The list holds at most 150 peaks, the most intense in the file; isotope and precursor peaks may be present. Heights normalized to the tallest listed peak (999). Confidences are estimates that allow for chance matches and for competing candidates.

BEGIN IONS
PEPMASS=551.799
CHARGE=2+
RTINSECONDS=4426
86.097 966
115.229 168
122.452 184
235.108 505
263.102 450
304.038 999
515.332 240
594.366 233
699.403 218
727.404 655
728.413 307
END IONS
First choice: DFIPDLINR
Conf.: probable
Modifications: none | Chemical formula: C50H79N13O15 | Monoisotopic mass: 1101.5819 Da | Intensity explained: 63% | From protein: Translation initiation factor eIF2B subunit epsilon (TGME49_274190, A0A125YWB2) | Position in protein: 312-320 | Protein's organism: Toxoplasma gondii | Measured neutral mass: 1101.583 Da
Annotated peaks: 86.097 L/I immonium, 235.108 a2, 263.102 b2, 515.332 y4, 727.404 y6, 728.413 y6 isotope

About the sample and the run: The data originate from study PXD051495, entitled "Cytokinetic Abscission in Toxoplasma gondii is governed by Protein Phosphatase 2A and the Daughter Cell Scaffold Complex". Sampled organism(s): Toxoplasma gondii. Digestion protease: trypsin. Which instrument? Q Exactive HF.